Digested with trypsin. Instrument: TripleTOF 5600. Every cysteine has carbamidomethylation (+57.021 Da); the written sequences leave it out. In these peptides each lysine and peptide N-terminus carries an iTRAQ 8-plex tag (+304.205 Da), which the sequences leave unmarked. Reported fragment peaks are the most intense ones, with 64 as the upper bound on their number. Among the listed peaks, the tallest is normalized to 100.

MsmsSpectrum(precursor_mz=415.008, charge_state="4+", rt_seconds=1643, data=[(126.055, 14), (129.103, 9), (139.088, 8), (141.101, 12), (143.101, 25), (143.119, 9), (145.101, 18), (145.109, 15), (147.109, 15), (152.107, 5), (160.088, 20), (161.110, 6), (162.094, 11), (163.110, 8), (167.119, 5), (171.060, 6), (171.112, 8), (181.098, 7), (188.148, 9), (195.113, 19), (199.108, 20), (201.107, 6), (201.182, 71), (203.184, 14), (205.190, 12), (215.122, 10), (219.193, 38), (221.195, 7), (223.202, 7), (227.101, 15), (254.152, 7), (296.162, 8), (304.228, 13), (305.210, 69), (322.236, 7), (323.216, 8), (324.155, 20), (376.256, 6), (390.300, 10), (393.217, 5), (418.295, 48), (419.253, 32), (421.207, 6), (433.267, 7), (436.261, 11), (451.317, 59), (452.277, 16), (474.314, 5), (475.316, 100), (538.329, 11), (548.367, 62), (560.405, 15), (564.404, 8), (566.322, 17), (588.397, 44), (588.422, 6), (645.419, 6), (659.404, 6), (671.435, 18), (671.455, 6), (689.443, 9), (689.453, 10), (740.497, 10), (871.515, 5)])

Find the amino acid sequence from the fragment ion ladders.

With a charge of 4+, the precursor at m/z 415.008 amounts to 1656.003 Da as a neutral molecule.

Start at 19.018 (water plus a proton) and follow the y series from the C-terminus:
y1 451.317: +432.299 = K(+304.21)
y2 548.367: +97.050 = P
y ion 871.515: +323.148 = a gap, perhaps H + W
Between the last y ion and the whole peptide (MH+): 785.50 = a gap that this step does not resolve

b ions read from the N-terminal end; the starting point is a proton (1.007):
b1 418.295: +417.288 = L/I with the terminal +304.21
b2 475.316: +57.021 = G
b3 588.397: +113.081 = L/I
b4 689.453: +101.056 = T

Given the precursor mass, the b ion at 689.453 and the y ion at 871.515 break bonds that are 97.05 apart: P

From these steps alone: LGLTP[323.148]PK. L = Leu or Ile.

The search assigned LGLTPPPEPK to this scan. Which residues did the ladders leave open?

Gap 323.148 -> PPE (323.148)
Total: 1656.007 Da calculated, 1656.003 Da from the precursor.

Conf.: 99%
Peak labels: 475.316 (b2) | 305.210 (intact tag) | 548.367 (y2) | 451.317 (y1) | 418.295 (b1) | 588.397 (b3) | 324.155 (int(PPE)) | 671.435 (b4-H2O) | 560.405 (a3) | 436.261 (y5++) | 689.453 (b4) | 390.300 (a1) | 296.162 (int(TPP)) | 421.207 (int(PPPE)) | 659.404 (y3-H2O) | 871.515 (y5)